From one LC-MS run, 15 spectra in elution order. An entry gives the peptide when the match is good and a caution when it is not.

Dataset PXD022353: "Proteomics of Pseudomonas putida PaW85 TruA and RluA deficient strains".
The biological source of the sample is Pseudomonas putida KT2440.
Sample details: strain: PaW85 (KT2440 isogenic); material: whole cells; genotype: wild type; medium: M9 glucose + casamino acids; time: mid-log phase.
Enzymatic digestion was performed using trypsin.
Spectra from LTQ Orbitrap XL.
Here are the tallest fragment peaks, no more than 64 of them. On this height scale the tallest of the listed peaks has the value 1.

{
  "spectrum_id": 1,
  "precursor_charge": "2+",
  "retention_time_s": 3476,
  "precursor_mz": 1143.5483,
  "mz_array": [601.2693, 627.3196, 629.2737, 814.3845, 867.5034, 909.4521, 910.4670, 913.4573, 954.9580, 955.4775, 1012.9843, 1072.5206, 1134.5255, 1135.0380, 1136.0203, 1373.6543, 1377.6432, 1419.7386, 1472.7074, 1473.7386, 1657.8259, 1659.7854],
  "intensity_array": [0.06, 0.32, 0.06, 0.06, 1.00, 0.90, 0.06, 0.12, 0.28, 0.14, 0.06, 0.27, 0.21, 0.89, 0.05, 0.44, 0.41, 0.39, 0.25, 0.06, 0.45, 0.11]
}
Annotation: a5 at 601.27 | y6 at 627.32 | b5 at 629.27 | b7 at 814.38 | y9 at 909.45 | b8 at 913.46 | y18++ at 954.96 | y10 at 1072.52 | prec-H2O++ at 1134.53 | prec-NH3++ at 1135.04 | y13 at 1373.65 | b12 at 1377.64 | y14 at 1472.71 | y16 at 1657.83 | b15 at 1659.79
Suggested sequence: YVDNHGKVTEAYPANPNGSPR (prob. 90%)
Mods: none; Theoretical neutral mass: 2285.0825 Da; Mass error: -0.2 ppm; Share of listed intensity explained: 73%; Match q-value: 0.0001; Order not shown by the fragments: Y1-D3, N4-H5, G6-K7, T9-A11, P13-N15, P16-R21

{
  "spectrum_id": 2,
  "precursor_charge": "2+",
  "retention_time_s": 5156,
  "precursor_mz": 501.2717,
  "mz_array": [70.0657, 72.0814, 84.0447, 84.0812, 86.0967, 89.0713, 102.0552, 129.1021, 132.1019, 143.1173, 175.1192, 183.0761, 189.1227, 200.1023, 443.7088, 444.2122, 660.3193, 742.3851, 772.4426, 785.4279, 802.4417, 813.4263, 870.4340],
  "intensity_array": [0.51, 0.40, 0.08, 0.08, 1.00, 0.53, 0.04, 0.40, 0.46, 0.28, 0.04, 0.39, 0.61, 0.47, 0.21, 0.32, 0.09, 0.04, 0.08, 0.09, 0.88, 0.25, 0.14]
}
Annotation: Imm-Q-NH3 at 84.04 | Imm-L/I at 86.10 | y1 at 132.10 | b2-NH3 at 183.08 | y2 at 189.12 | b2 at 200.10 | b7 at 742.39 | y8-NH3 at 785.43 | y8 at 802.44 | b8 at 813.43 | b9 at 870.43
Suggested sequence: AQSLRDAAGL (prob. 90%)
Mods: none; Theoretical neutral mass: 1000.5302 Da; Mass error: -1.3 ppm; Share of listed intensity explained: 60%; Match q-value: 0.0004; Order not shown by the fragments: A1-Q2, S3-A7

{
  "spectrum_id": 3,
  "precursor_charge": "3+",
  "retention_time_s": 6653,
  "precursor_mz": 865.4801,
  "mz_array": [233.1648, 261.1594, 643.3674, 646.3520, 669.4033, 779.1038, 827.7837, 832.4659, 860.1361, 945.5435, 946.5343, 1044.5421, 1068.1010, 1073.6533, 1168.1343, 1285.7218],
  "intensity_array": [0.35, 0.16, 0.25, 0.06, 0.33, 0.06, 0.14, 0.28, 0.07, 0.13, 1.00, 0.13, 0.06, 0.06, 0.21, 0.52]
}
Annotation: a2 at 233.16 | b2 at 261.16 | y11++ at 643.37 | b11-H2O++ at 646.35 | y6 at 669.40 | y21+++ at 827.78 | y7 at 832.47 | y8 at 945.54 | y16++ at 946.53 | b9 at 1044.54 | y9 at 1073.65 | y11 at 1285.72
Suggested sequence: IFEANKPMLKHPDKIYPGQVLR (prob. 90%)
Mods: none; Theoretical neutral mass: 2593.4203 Da; Mass error: -0.7 ppm; Share of listed intensity explained: 90%; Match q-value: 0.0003; Order not shown by the fragments: E3-K6, P7-L9, K10-H11, P12-D13, P17-R22

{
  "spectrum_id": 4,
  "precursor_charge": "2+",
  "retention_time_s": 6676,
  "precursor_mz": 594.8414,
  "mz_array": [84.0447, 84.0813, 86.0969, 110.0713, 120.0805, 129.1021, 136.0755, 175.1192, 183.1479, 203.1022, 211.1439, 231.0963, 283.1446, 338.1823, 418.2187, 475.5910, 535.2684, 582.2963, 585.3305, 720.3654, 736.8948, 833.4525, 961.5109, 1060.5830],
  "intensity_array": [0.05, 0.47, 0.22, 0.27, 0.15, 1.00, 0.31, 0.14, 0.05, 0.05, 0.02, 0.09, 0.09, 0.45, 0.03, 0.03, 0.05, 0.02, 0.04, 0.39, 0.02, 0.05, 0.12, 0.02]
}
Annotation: Imm-Q-NH3 at 84.04 | Imm-K-NH3 at 84.08 | Imm-L/I at 86.10 | Imm-Y at 136.08 | y1 at 175.12 | b2-NH3 at 211.14 | y2 at 338.18 | y6 at 720.37 | y7 at 833.45 | y8 at 961.51 | y9 at 1060.58
Suggested sequence: KVQLPGIDYR (prob. 50%) or KVQLPGLDYR (prob. 50%)
These differ only by I and L, which have the same mass.

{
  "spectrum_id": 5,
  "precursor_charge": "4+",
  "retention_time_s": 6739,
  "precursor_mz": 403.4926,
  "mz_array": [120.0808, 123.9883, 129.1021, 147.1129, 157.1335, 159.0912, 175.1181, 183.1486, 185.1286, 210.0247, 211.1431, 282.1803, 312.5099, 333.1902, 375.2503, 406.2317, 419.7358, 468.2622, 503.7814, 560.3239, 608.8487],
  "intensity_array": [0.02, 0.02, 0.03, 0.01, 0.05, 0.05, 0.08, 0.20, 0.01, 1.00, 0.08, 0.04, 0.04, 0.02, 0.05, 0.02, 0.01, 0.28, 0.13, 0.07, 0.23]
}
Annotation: a2 at 157.13 | y1 at 175.12 | b2 at 185.13 | b3 at 282.18 | y7+++ at 312.51 | y10+++ at 406.23 | y6++ at 419.74 | y7++ at 468.26 | y8++ at 503.78 | y9++ at 560.32 | y10++ at 608.85
Suggested sequence: LAPIPLAPLREQHR (prob. 99%)
Mods: none; Theoretical neutral mass: 1609.9416 Da; Mass error: -0.2 ppm; Share of listed intensity explained: 39%; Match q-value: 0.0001; Order not shown by the fragments: L1-A2, L9-H13

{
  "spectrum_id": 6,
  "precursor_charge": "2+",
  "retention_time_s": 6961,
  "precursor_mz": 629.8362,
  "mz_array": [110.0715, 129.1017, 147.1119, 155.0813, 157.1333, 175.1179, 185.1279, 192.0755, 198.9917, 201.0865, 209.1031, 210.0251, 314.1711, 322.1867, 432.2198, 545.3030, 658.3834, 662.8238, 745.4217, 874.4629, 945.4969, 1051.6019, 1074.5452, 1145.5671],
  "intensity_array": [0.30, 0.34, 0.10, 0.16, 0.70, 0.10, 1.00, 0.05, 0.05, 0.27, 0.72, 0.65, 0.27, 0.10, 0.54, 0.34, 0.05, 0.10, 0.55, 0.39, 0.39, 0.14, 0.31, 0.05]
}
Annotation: a2 at 157.13 | b2 at 185.13 | int. AE at 201.09 | b3 at 314.17 | y4 at 432.22 | y5 at 545.30 | y6 at 658.38 | y7 at 745.42 | y8 at 874.46 | y9 at 945.50 | y10 at 1074.55 | y11 at 1145.57
Suggested sequence: LAEAESLIGERA (prob. 99%)
Mods: none; Theoretical neutral mass: 1257.6565 Da; Mass error: +1.1 ppm; Share of listed intensity explained: 63%; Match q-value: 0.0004; Order not shown by the fragments: G9-A12

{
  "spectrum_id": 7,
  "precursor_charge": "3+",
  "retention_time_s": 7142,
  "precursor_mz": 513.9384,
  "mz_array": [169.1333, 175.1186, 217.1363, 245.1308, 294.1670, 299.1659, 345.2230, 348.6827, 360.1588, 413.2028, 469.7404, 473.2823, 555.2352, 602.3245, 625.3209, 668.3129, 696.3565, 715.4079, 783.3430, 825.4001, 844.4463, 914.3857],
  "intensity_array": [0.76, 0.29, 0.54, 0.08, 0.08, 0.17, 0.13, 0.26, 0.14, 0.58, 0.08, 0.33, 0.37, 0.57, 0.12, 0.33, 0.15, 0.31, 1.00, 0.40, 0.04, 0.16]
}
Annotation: y1 at 175.12 | b2 at 294.17 | y3 at 345.22 | b6++ at 348.68 | b7++ at 413.20 | b8++ at 469.74 | y4 at 473.28 | y5 at 602.32 | b5 at 625.32 | b6 at 696.36 | y6 at 715.41 | b7 at 825.40 | y7 at 844.45
Suggested sequence: HRPSFAELEQAVR (prob. 99%)
Mods: none; Theoretical neutral mass: 1538.7954 Da; Mass error: -1.3 ppm; Share of listed intensity explained: 49%; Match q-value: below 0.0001; Order not shown by the fragments: H1-R2, P3-F5, A11-V12
Looks chimeric with: LMDLGC(cam)YR, charge 2, m/z 514.24; its peaks: b2 at 245.13 | b3 at 360.16 | y4 at 555.24 | y5 at 668.31 | y6 at 783.34 | y7 at 914.39

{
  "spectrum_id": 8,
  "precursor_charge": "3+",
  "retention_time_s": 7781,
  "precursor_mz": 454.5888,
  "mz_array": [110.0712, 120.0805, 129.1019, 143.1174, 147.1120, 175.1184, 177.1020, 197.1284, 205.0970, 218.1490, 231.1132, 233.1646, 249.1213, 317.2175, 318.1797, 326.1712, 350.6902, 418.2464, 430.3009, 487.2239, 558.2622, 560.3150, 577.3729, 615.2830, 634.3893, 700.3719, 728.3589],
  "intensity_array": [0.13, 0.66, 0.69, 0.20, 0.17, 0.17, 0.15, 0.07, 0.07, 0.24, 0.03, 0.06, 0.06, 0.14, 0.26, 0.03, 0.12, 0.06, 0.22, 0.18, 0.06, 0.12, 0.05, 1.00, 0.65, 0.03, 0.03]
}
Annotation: Imm-F at 120.08 | y1-H2O at 129.10 | y1 at 147.11 | int. GF-CO at 177.10 | int. GF at 205.10 | y2 at 218.15 | y3 at 317.22 | int. LGF at 318.18 | y4 at 430.30 | b5 at 487.22 | b6 at 558.26 | y5 at 577.37 | b7 at 615.28 | y6 at 634.39 | a8 at 700.37 | b8 at 728.36
Suggested sequence: GGRTDAGLGFLVAK (prob. 99%)
Mods: none; Theoretical neutral mass: 1360.7463 Da; Mass error: -1.3 ppm; Share of listed intensity explained: 81%; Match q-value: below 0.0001; Order not shown by the fragments: G1-D5

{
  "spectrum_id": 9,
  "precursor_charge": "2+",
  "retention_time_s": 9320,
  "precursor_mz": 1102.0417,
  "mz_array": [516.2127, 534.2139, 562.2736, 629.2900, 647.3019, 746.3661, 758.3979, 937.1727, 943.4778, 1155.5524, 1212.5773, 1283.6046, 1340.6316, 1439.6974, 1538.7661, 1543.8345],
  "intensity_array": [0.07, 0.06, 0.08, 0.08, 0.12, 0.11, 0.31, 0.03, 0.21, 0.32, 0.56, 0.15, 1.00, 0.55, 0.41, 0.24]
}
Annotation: b5-H2O at 534.21 | y5 at 562.27 | b6-H2O at 647.30 | b7-H2O at 746.37 | y7 at 758.40 | y9 at 943.48 | y11 at 1155.55 | y12 at 1212.58 | y13 at 1283.60 | y14 at 1340.63 | y15 at 1439.70 | y16 at 1538.77
Suggested sequence: SEFSTIVVGAGPDGQPVGQAMR (prob. 90%)
Mods: none; Theoretical neutral mass: 2202.0739 Da; Mass error: -2.3 ppm; Share of listed intensity explained: 90%; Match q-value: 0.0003; Order not shown by the fragments: S1-I6, P12-D13, G14-Q15, P16-V17, G18-R22

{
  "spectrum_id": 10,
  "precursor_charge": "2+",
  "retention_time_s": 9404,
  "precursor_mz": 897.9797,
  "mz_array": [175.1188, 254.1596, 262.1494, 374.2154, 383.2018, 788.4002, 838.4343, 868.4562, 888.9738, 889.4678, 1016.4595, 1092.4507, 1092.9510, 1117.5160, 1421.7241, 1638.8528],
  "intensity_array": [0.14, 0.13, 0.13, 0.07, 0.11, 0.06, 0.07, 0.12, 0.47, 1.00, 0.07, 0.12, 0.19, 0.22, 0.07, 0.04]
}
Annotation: y1 at 175.12 | b2 at 254.16 | y3 at 374.22 | b3 at 383.20 | b7 at 838.43 | prec-H2O++ at 888.97 | prec-NH3++ at 889.47 | b12 at 1421.72 | y14 at 1638.85
Suggested sequence: RPEQEVVPMLLEQAR (prob. 90%)
Mods: none; Theoretical neutral mass: 1793.9458 Da; Mass error: -0.5 ppm; Share of listed intensity explained: 70%; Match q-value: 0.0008; Order not shown by the fragments: Q4-V7, P8-E12, Q13-A14

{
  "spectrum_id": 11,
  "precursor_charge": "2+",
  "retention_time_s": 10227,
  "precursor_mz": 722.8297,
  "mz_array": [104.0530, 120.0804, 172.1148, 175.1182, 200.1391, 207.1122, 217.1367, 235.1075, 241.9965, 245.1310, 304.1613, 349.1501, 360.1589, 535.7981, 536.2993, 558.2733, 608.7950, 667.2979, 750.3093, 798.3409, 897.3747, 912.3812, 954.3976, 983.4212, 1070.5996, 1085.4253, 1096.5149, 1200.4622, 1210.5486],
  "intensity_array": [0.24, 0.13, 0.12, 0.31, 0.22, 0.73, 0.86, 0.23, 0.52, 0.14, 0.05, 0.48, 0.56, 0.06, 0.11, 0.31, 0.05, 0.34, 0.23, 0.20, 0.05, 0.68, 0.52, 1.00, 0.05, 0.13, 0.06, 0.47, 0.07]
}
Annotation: Imm-M at 104.05 | Imm-F at 120.08 | y1 at 175.12 | a2 at 207.11 | b2 at 235.11 | y2 at 304.16 | b3 at 349.15 | y5 at 667.30 | y6 at 798.34 | y7 at 912.38 | y8 at 983.42 | y9 at 1096.51 | y10 at 1210.55
Suggested sequence: SFNLANMSFEER (prob. 99%)
Mods: none; Theoretical neutral mass: 1443.6453 Da; Mass error: -0.3 ppm; Share of listed intensity explained: 51%; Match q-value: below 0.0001; Order not shown by the fragments: S1-F2, S8-E10
Looks chimeric with: MLDMGFAEDMER, charge 2, m/z 722.80; its peaks: b2 at 245.13 | b3 at 360.16 | y6 at 750.31 | y7 at 897.37 | y8 at 954.40 | y10 at 1200.46

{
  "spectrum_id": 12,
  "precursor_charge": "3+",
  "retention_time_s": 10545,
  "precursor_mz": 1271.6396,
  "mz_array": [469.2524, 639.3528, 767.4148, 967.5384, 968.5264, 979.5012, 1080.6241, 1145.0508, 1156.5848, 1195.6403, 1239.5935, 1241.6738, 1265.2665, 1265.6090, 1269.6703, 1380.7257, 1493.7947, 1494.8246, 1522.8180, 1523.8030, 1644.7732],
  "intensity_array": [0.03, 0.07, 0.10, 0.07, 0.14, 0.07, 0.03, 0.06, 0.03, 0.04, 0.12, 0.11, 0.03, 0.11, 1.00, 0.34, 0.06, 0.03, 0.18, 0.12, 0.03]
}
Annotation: y4 at 469.25 | y6 at 639.35 | y7 at 767.41 | y9 at 967.54 | y10 at 1080.62 | y22++ at 1145.05 | y11 at 1195.64 | y13 at 1380.73 | y14 at 1493.79
Suggested sequence: IRVDAQMRTSLPGVYAGGDC(cam)TALGQDLTVQAVQHGK (prob. 90%)
Mods: carbamidomethylation on C20; Theoretical neutral mass: 3811.9098 Da; Mass error: -3.4 ppm; Share of listed intensity explained: 29%; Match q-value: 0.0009; Order not shown by the fragments: I1-V14, Y15-A22, G24-Q25, T28-V29, A31-V32, Q33-K36

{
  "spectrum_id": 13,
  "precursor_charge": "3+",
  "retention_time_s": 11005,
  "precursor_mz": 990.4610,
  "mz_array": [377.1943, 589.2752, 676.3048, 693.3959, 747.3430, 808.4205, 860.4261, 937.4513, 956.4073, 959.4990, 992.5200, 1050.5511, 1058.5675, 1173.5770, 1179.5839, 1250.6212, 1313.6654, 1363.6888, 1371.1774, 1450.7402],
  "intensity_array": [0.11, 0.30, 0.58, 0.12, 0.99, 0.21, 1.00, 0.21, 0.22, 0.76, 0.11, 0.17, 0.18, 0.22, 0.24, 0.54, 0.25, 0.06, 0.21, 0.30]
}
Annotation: y3 at 377.19 | y5 at 589.28 | y6 at 676.30 | y7 at 747.34 | y8 at 860.43 | b18++ at 956.41 | y9 at 959.50 | y10 at 1058.57 | y11 at 1173.58
Suggested sequence: VGMDDLAAEM(ox)KGGDLNYDVVIASPDAMR (prob. 45%) or VGM(ox)DDLAAEMKGGDLNYDVVIASPDAMR (prob. 45%)
Localization is not certain.

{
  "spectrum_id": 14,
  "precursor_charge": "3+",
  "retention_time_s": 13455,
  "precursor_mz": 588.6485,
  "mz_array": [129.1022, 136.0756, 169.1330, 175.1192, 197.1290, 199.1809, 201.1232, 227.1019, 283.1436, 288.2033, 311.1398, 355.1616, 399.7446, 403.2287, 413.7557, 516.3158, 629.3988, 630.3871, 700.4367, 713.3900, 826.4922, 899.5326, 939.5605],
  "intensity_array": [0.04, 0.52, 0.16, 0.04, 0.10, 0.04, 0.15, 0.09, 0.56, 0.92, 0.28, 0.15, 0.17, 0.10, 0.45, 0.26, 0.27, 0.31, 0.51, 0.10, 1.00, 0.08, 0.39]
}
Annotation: Imm-Y at 136.08 | y1 at 175.12 | int. LS at 201.12 | int. PE at 227.10 | a2 at 283.14 | y2 at 288.20 | b2 at 311.14 | int. PEQ at 355.16 | y3 at 403.23 | y4 at 516.32 | y5 at 629.40 | y6 at 700.44 | y8 at 899.53
Suggested sequence: YFLSPEQAQAILDLR (prob. 99%)
Mods: none; Theoretical neutral mass: 1762.9254 Da; Mass error: -1.0 ppm; Share of listed intensity explained: 59%; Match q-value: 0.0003; Order not shown by the fragments: Y1-F2, L3-Q7, A8-Q9

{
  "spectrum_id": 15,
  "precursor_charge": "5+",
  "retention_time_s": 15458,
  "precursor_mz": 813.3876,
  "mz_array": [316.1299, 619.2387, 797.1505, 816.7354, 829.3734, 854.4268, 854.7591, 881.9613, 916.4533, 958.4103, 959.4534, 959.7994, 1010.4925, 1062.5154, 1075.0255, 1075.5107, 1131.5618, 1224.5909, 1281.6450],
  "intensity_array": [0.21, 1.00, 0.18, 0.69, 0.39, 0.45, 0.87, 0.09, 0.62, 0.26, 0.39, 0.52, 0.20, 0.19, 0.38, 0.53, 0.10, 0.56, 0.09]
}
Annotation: int. EW at 316.13 | b5 at 619.24 | y21+++ at 816.74 | b7 at 829.37 | y22+++ at 854.43 | y22+++ isotope at 854.76 | y23+++ at 916.45 | b8 at 958.41 | y24+++ at 959.45 | y17++ at 1010.49 | y18++ at 1075.03 | y19++ at 1131.56 | y21++ at 1224.59
Suggested sequence: M(ox)QDLDPIETQEWLDALESVLDKEGEDRAHYLMTR (prob. 90%)
Mods: oxidation on M1; Theoretical neutral mass: 4061.8987 Da; Mass error: +0.7 ppm; Share of listed intensity explained: 79%; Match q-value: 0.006; Order not shown by the fragments: M1-D5, P6-I7, T9-Q10, D14-A15, S18-R34